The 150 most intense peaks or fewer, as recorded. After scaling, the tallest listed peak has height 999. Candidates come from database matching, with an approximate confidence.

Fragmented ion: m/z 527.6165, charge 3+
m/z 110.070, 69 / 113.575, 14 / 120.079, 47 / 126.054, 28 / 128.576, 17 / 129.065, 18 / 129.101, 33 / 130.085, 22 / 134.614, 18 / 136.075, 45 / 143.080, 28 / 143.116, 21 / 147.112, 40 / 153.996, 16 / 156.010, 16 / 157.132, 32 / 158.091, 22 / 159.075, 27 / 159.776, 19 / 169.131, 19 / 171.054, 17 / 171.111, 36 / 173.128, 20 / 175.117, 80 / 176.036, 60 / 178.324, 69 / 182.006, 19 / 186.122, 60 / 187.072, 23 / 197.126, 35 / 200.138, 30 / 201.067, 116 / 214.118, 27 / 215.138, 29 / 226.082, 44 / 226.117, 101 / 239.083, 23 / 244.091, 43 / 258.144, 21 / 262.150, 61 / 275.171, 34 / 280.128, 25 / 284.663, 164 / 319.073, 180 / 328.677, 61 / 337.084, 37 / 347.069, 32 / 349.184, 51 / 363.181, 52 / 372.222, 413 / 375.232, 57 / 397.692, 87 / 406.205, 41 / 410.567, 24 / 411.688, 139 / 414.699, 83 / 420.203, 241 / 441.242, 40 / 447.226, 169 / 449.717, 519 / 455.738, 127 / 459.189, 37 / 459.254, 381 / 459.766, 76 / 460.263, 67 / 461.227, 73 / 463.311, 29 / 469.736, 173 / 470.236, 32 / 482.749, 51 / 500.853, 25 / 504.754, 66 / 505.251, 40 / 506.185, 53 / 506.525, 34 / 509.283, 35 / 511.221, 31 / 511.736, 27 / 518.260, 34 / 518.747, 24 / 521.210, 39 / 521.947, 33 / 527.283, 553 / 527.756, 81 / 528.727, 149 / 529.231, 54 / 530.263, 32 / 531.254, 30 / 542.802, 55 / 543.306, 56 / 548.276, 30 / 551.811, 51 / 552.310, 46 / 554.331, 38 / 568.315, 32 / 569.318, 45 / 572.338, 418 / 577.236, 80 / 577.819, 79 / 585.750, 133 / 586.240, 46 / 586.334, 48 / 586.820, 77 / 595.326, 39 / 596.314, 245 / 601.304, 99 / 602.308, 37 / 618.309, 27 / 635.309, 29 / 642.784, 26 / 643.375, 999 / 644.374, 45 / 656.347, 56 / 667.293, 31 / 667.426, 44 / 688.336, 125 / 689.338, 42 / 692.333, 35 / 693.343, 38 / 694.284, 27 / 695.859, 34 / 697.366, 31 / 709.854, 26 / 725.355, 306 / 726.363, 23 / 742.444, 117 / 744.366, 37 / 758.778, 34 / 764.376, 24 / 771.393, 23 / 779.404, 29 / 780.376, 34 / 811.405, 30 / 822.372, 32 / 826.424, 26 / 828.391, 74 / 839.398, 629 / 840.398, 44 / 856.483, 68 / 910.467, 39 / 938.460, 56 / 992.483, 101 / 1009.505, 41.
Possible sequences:
1) GERGPVENVAISPQK, probability 99%
PTMs: none | Theoretical neutral mass: 1579.8318 Da | Explained intensity: 48% | Bond coverage: 11 of 14 | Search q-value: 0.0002 | Residues the ladder does not order: G1-E2, R3-P5
Peaks accounted for: 147.11 is y1, 275.17 is y2, 372.22 is y3, 459.25 is y4, 572.34 is y5, 643.38 is y6, 742.44 is y7, 856.48 is y8, 542.80 is y10++, 187.07 is b2, 596.31 is b6, 725.36 is b7, 363.18 is b7++, 839.40 is b8, 420.20 is b8++, 938.46 is b9, 469.74 is b9++, 1009.51 is b10, 129.10 is y1-H2O, 130.09 is y1-NH3, 258.14 is y2-NH3, 441.24 is y4-H2O, 554.33 is y5-H2O, 822.37 is b8-NH3, 411.69 is b8-NH3++, 461.23 is b9-NH3++, 992.48 is b10-NH3, 159.08 is a2, 568.32 is a6, 811.41 is a8, 910.47 is a9, 143.12 is int. VA-CO, 171.11 is int. VA, 186.12 is int. NV-CO, 197.13 is int. PV, 214.12 is int. NV, 226.08 is int. EN-H2O, 226.12 is int. PQ, 244.09 is int. EN, 470.24 is b9++ 13C, 543.31 is y10++ 13C, 644.37 is y6 13C, 726.36 is b7 13C, 840.40 is b8 13C

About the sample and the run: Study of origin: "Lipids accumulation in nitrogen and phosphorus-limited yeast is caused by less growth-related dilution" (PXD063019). The study's record names Yarrowia lipolytica and Rhodotorula toruloides. Sample details: strain: IFO0880; material: cells; method: label-free data-dependent acquisition, Orbitrap Fusion Lumos. The digestion used trypsin. MS2 fragmentation method: HCD.